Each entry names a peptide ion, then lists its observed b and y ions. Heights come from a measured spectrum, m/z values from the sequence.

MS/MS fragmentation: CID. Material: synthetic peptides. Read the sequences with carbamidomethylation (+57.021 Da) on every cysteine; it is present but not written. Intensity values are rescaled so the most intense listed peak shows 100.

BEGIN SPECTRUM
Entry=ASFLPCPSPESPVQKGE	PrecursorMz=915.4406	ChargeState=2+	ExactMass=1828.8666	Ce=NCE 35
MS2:
[706.330, 100] y13++|[1411.652, 44] y13|[1154.569, 33] y11|[762.872, 22] y14++
[970.484, 19] y9|[744.389, 19] y7|[836.406, 18] y15++|[657.357, 15] y6
[860.397, 14] b8|[841.914, 14] b16++|[1086.492, 13] b10|[1173.525, 12] b11
[879.922, 11] y16++|[676.312, 11] b6|[1369.646, 8] b13|[419.229, 7] b4
[1497.704, 7] b14|[306.145, 5] b3|[333.177, 4] y3|[577.788, 4] y11++
[1314.599, 4] y12|[516.282, 3] b5|[1057.516, 3] y10|[461.235, 3] y4
[485.746, 3] y9++|[560.304, 3] y5|[773.365, 2] b7|[529.262, 2] y10++
[1270.577, 2] b12|[957.450, 1] b9|[1524.736, 1] y14|[437.219, 1] y8++
END SPECTRUM

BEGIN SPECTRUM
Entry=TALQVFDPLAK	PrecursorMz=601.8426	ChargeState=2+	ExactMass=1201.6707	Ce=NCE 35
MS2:
[690.382, 100] y6|[515.800, 71] y9++|[789.451, 66] y7|[513.303, 45] b5
[917.509, 34] y8|[428.287, 25] y4|[543.314, 24] y5|[414.235, 17] b4
[775.398, 17] b7|[660.372, 13] b6|[286.176, 12] b3|[1056.572, 9] b10
[459.258, 9] y8++|[1030.593, 6] y9|[985.535, 3] b9|[173.092, 2] b2
[218.150, 1] y2|[551.319, 1] y10++|[272.160, 1] y5++|[331.234, 1] y3
[872.451, 1] b8|[395.229, 1] y7++|[1101.630, 1] y10
END SPECTRUM

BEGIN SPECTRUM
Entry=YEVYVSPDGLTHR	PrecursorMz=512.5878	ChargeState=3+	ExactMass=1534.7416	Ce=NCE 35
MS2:
[622.325, 100] y11++|[572.791, 35] y10++|[293.113, 22] b2|[491.259, 11] y9++
[441.725, 8] y8++|[686.846, 6] y12++|[392.182, 6] b3|[398.209, 4] y7++
[795.411, 2] y7|[882.443, 2] y8|[555.245, 2] b4|[654.313, 1] b5
[292.169, 1] y5++|[413.226, 1] y3|[583.331, 1] y5|[981.511, 1] y9
[741.345, 1] b6|[698.358, 1] y6|[312.178, 1] y2|[175.119, 1] y1
[526.310, 1] y4|[681.322, 1] b12++|[953.425, 1] b8|[1010.447, 1] b9
[207.116, 1] y3++|[349.683, 1] y6++|[1123.531, 1] b10|[838.398, 1] b7
[1144.575, 1] y10
END SPECTRUM

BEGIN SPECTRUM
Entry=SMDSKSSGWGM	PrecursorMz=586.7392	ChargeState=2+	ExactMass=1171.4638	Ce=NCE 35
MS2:
[954.399, 100] y9|[966.399, 50] b9|[839.372, 21] y8|[512.214, 21] b10++
[219.080, 19] b2|[207.080, 16] y2|[1023.420, 15] b10|[723.298, 14] b7
[624.245, 13] y6|[752.340, 12] y7|[549.234, 12] b5|[421.139, 12] b4
[334.107, 11] b3|[543.223, 9] y10++|[537.213, 8] y5|[393.159, 8] y3
[780.319, 8] b8|[636.266, 7] b6|[450.181, 7] y4|[483.703, 4] b9++
[477.703, 3] y9++|[420.189, 1] y8++|[362.153, 1] b7++|[1085.439, 1] y10
[275.121, 1] b5++|[318.637, 1] b6++
END SPECTRUM

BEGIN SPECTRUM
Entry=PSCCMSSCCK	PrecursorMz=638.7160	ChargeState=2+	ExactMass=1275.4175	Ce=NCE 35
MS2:
[932.309, 100] y7|[1092.340, 96] y8|[546.674, 88] y8++|[772.279, 79] y6
[1179.372, 75] y9|[554.206, 73] y4|[467.174, 36] y3|[590.190, 27] y9++
[307.143, 23] y2|[505.153, 19] b4|[345.123, 15] b3|[723.226, 14] b6
[321.123, 12] y5++|[1130.319, 8] b9|[810.258, 6] b7|[641.238, 5] y5
[970.289, 5] b8|[185.092, 4] b2|[466.658, 4] y7++
END SPECTRUM

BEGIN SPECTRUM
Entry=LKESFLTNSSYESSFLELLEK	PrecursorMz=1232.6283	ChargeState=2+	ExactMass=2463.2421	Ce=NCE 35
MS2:
[1746.843, 100] y15|[1531.753, 77] y13|[1194.625, 72] y10|[1645.796, 71] y14
[1444.721, 69] y12|[1065.583, 62] y9|[1859.927, 42] y16|[1357.689, 41] y11
[1020.536, 30] b9|[1962.933, 28] b17|[1399.674, 28] b12|[718.413, 26] b6
[1107.568, 26] b10|[1159.576, 25] b20++|[502.324, 24] y4|[1176.086, 24] y20++
[933.504, 24] b8|[891.519, 23] y7|[1270.631, 22] b11|[978.551, 21] y8
[1833.891, 20] b16|[819.461, 19] b7|[1038.512, 14] b18++|[605.329, 13] b5
[1720.807, 13] b15|[631.366, 12] y5|[981.970, 12] b17++|[860.907, 11] b15++
[1095.054, 11] b19++|[744.450, 11] y6|[1573.738, 11] b14|[1486.706, 9] b13
[1112.039, 9] y19++|[700.341, 7] b12++|[823.401, 7] y14++|[1047.517, 7] y18++
[389.239, 5] y3|[930.467, 5] y16++|[873.925, 4] y15++|[917.449, 4] b16++
[766.380, 4] y13++|[787.373, 3] b14++|[679.348, 2] y11++|[371.229, 2] b3
[458.261, 2] b4|[554.288, 1] b10++
END SPECTRUM

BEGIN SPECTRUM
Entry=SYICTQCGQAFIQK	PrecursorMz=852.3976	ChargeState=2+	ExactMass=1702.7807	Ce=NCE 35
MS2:
[727.350, 100] y12++|[951.472, 63] y8|[670.808, 61] y11++|[535.324, 53] y4
[1180.578, 52] y10|[1316.540, 49] b11|[791.441, 48] y7|[606.361, 45] y5
[1429.624, 40] b12|[1340.609, 39] y11|[1079.530, 36] y9|[388.255, 36] y3
[1169.471, 34] b10|[1557.682, 24] b13|[1098.434, 22] b9|[913.354, 16] b7
[753.324, 15] b6|[275.171, 11] y2|[364.187, 11] b3|[734.420, 10] y6
[625.265, 10] b5|[524.217, 9] b4|[251.103, 5] b2|[808.882, 5] y13++
[1453.693, 4] y12|[970.376, 3] b8|[590.793, 2] y10++|[540.269, 1] y9++
[476.239, 1] y8++|[396.224, 1] y7++
END SPECTRUM

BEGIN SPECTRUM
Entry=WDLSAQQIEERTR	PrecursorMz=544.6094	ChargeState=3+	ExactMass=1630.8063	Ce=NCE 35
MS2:
[665.857, 100] y11++|[609.315, 66] y10++|[723.371, 43] y12++|[565.799, 36] y9++
[530.281, 17] y8++|[302.114, 14] b2|[466.251, 7] y7++|[415.198, 4] b3
[402.222, 4] y6++|[345.680, 3] y5++|[281.159, 3] y4++|[502.230, 2] b4
[216.638, 1] y3++|[729.355, 1] b12++|[701.325, 1] b6|[573.267, 1] b5
[432.268, 1] y3|[276.167, 1] y2|[678.831, 1] b11++|[561.310, 1] y4
[690.353, 1] y5|[175.119, 1] y1|[829.384, 1] b7|[942.468, 1] b8
[1200.553, 1] b10|[1071.510, 1] b9|[803.437, 1] y6|[931.496, 1] y7
[1217.623, 1] y10
END SPECTRUM

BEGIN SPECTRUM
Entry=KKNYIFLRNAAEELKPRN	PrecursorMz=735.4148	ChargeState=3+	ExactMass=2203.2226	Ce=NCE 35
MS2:
[974.524, 100] y16++|[1038.571, 47] y17++|[917.502, 32] y15++|[724.904, 17] b12++
[835.970, 16] y14++|[845.967, 15] b14++|[910.015, 12] b15++|[660.383, 11] b11++
[789.425, 11] b13++|[779.428, 10] y13++|[649.352, 10] y11++|[705.894, 9] y12++
[627.394, 9] y5|[386.215, 7] y3|[756.436, 7] y6|[514.280, 7] y9++
[514.310, 7] y4|[885.479, 6] y7|[624.864, 6] b10++|[1036.592, 5] b17++
[956.516, 5] y8|[647.388, 5] b5|[589.346, 4] b9++|[532.324, 3] b8++
[1027.553, 3] y9|[958.541, 3] b16++|[907.540, 2] b7|[257.197, 2] b2
[794.456, 2] b6|[1141.596, 2] y10|[534.303, 2] b4|[478.762, 1] y8++
[1063.641, 1] b8|[371.240, 1] b3|[443.243, 1] y7++|[571.302, 1] y10++
[1319.758, 1] b11|[314.200, 1] y5++|[454.274, 1] b7++|[1248.721, 1] b10
[1448.801, 1] b12|[1177.684, 1] b9|[378.722, 1] y6++|[1690.927, 1] b14
[324.197, 1] b5++|[289.162, 1] y2|[1577.844, 1] b13|[1410.781, 1] y12
END SPECTRUM

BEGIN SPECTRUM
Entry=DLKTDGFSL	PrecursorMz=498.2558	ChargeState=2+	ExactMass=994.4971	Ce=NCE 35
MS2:
[767.393, 100] y7|[777.378, 77] b7|[864.410, 57] b8|[219.134, 44] y2
[432.709, 32] b8++|[229.118, 26] b2|[639.298, 17] y6|[573.288, 10] b5
[357.213, 6] b3|[630.309, 4] b6|[458.261, 4] b4|[389.193, 3] b7++
[440.742, 3] y8++|[366.202, 3] y3|[538.251, 3] y5|[384.200, 1] y7++
[880.477, 1] y8|[287.148, 1] b5++|[315.658, 1] b6++
END SPECTRUM